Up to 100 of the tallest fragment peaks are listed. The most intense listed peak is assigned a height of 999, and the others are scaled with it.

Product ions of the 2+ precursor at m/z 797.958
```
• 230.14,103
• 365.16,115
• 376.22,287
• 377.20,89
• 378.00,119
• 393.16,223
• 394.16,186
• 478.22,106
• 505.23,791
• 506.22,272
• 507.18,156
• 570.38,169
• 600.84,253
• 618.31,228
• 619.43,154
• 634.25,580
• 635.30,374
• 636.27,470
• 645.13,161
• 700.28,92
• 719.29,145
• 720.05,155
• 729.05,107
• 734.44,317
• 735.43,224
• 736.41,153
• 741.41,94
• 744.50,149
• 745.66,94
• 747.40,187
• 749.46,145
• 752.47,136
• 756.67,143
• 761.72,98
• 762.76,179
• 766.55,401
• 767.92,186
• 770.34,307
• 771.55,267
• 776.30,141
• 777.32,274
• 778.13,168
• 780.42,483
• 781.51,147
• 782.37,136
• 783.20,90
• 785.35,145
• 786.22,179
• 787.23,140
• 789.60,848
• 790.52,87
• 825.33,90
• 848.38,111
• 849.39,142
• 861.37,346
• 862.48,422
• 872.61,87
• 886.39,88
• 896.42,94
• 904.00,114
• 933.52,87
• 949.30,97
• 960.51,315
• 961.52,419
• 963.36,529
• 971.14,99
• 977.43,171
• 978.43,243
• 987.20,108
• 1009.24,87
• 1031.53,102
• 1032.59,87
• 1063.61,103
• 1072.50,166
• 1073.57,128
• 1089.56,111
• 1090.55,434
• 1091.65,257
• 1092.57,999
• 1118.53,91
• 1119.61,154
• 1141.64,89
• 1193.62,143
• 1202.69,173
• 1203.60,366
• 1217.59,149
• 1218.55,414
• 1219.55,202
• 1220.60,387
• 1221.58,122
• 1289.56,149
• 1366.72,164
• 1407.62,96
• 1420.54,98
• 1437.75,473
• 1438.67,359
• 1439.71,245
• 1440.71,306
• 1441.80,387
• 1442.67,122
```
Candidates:
- [TMT6plex]-YLEVNELEK[TMT6plex], 0.99
PTMs: a TMT 6/10/11-plex tag on the N-terminus and a TMT 6/10/11-plex tag on K9; Elemental formula: C67[13C]8H121N13[15N]2O22; Calculated mass: 1593.9020 Da; Explained intensity: 21%; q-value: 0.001; From protein: Lumican (Lum, P51885); Measured neutral mass: 1593.901 Da; Cleavage: one end was not made by the enzyme
Peak annotations:
| m/z | ion |
|---|---|
| 505.23 | y2 |
| 1090.55 | b7 |
| 861.37 | y5 |
| 734.44 | b4 |
| 960.51 | y6 |
| 376.22 | y1 |
| 506.22 | b2 |
| 1091.65 | b7 13C |
| 618.31 | y3 |
| 393.16 | b1 |
| 747.40 | y4 |
| 1202.69 | y8 |
| 977.43 | b6 |
| 1072.50 | b7-H2O or y7-NH3 |
| 365.16 | a1 |
| 848.38 | b5 |
| 1089.56 | y7 |
| 478.22 | a2 |
| 377.20 | y1 13C |

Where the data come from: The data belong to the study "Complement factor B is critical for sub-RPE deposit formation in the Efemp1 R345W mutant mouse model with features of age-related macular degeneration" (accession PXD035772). Sampled organism(s): Mus musculus. The enzyme used for digestion was trypsin. Setup: Orbitrap Fusion Lumos, CID. Fragment tolerance: 0.5 m/z.